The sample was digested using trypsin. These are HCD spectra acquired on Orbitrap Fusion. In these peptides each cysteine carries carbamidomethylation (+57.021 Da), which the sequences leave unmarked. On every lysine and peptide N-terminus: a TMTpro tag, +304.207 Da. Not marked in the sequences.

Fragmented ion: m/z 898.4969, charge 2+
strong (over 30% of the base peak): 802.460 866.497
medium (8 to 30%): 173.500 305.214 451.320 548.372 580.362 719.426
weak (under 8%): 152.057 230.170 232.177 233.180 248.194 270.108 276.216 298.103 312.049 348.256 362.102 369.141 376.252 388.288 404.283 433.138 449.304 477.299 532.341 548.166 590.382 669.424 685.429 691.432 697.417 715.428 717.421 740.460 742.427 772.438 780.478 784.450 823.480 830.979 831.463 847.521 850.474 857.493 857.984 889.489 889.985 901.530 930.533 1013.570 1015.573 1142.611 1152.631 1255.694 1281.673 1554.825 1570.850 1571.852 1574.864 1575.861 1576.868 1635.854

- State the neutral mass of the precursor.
  Result 1794.979 Da; calc: (m/z − 1.00728) × 2.

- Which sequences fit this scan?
  ATLEM[Oxidation]VNHEK (very high)

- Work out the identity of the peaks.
  802.460 (b5-CH4SO), 866.497 (p-CH4SO++), 451.320 (y1), 305.214 (whole tag), 719.426 (b4), 580.362 (y2), 717.421 (y3), 831.463 (y4), 376.252 (b1), 477.299 (b2), 1015.573 (b7-CH4SO), 1013.570 (y6-CH4SO), 590.382 (b3), 348.256 (a1), 930.533 (y5), 901.530 (b6-CH4SO), 691.432 (a4), 1255.694 (y8-CH4SO), 889.985 (p-NH3++), 1152.631 (b8-CH4SO), 1281.673 (b9-CH4SO), 449.304 (a2), 889.489 (p-H2O++), 1142.611 (y7-CH4SO)

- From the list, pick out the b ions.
  b1, b2, b3 and b4.